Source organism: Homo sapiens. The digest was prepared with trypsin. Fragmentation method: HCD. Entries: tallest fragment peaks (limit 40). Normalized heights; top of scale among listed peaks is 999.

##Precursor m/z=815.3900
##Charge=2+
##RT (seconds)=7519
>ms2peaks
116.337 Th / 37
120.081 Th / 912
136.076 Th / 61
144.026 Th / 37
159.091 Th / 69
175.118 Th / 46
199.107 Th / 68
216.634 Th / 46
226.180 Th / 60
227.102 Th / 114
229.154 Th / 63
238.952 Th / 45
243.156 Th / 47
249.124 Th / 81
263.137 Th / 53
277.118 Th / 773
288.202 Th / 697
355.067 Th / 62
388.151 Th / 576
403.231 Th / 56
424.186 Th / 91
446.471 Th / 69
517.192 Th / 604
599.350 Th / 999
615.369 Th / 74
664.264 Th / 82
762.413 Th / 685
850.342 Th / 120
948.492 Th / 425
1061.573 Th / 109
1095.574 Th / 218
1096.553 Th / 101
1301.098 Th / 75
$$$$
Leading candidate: QEFEFWYPVDLR isolated at M+1 [55%]; else Q(+0.98)EFEFWYPVDLR [35%]
The extra dalton could be deamidation or an isotope peak.
Species: Homo sapiens
Ion assignments (top candidate): y5+ at 599.350 | Imm-F at 120.081 | int(EF) at 277.118 | y2+ at 288.202 | y6+ at 762.413 | b4-NH3+ at 517.192 | b3-NH3+ at 388.151 | y7+ at 948.492 | b6-NH3+ at 850.342 | int(FEF) at 424.186 | b5-NH3+ at 664.264 | int(EF-CO) at 249.124 | Imm-W at 159.091 | Imm-Y at 136.076 | y3+ at 403.231 | y1+ at 175.118